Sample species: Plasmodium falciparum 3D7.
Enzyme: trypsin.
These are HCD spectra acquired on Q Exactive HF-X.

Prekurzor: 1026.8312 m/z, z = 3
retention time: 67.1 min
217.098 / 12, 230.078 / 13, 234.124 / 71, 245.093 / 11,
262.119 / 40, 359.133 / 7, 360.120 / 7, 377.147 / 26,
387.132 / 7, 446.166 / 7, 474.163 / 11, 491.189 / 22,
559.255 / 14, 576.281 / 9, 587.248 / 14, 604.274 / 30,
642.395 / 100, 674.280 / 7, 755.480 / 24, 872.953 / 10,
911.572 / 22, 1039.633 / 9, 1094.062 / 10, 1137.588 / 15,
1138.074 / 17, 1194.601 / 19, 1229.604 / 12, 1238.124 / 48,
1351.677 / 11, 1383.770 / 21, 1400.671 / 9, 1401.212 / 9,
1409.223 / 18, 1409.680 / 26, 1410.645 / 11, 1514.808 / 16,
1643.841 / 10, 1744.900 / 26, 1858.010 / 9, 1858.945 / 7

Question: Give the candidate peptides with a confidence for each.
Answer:
#1 NFDNLSNSNSQITEMTNEQGVIPLREK (confident)

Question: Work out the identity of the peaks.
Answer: y5 at 642.395; a2 at 234.124; y22++ at 1238.124; b2 at 262.119; b5 at 604.274; b3 at 377.147; y15 at 1744.900; y6 at 755.480; y8 at 911.572; b4 at 491.189; y12 at 1383.770; y21++ at 1194.601; y13 at 1514.808; y20++ at 1137.588; b5-NH3 at 587.248; internal-DN at 230.078; y22-NH3++ at 1229.604; b2-NH3 at 245.093; y24++ at 1351.677; b4-NH3 at 474.163; y14 at 1643.841; y15++ at 872.953; y19++ at 1094.062; y16 at 1858.010; a5 at 576.281; y9 at 1039.633; y25-NH3++ at 1400.671; b3-H2O at 359.133; b3-NH3 at 360.120; b6-NH3 at 674.280

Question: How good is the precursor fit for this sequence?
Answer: Using the theoretical m/z of 1026.8314, one obtains an error of -0.2 ppm.

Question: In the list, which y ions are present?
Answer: y5, y6, y8, y9, y12, y13, y14, y15, y16, y19, y20, y21, y22 and y24.

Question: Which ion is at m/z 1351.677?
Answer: Ion: y24++. m/z: 1351.677. Corresponds to the last 24 residues (NLSNSNSQITEMTNEQGVIPLREK), charge 2+.